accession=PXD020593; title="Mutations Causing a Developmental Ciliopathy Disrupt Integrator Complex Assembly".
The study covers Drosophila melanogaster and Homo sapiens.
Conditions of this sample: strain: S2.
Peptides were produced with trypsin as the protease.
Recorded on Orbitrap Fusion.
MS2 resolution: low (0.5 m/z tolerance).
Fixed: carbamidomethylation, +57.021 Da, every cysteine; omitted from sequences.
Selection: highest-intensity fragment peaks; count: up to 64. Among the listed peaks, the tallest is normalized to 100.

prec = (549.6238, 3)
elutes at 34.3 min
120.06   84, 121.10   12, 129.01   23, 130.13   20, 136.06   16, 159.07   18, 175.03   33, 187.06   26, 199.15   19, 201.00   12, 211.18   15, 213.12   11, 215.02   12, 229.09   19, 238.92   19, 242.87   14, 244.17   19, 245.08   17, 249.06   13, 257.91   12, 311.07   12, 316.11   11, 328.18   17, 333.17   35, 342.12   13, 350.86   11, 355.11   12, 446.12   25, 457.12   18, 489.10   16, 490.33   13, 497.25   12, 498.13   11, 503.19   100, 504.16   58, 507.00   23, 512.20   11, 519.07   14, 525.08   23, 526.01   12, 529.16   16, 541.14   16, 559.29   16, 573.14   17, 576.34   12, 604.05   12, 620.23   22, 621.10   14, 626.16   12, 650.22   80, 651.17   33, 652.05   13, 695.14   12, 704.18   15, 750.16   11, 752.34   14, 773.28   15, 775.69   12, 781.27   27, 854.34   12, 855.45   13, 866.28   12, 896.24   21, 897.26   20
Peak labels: 175.03: y1 +R | 333.17: y3 +SA | 446.12: y4 +I | 503.19: y5 +G | 650.22: y6 +F | 781.27: y7 +M | 896.24: y8 +D | 525.08: b6 | 866.28: b9 +LID | 620.23: b7-H2O | 311.07: a4 | 120.06: imm F | 651.17: y6 13C
Proposed peptides:
- SGPPSVLIDMFGISAR - 0.99
Modified residues: none
Chemical formula: C73H119N19O22S
Theoretical neutral mass: 1645.8498 Da
Bond coverage: 8 of 15
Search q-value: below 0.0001
From protein: transketolase (Tkt, Q9VHN7)
Protein positions: 599-614
Species: Drosophila melanogaster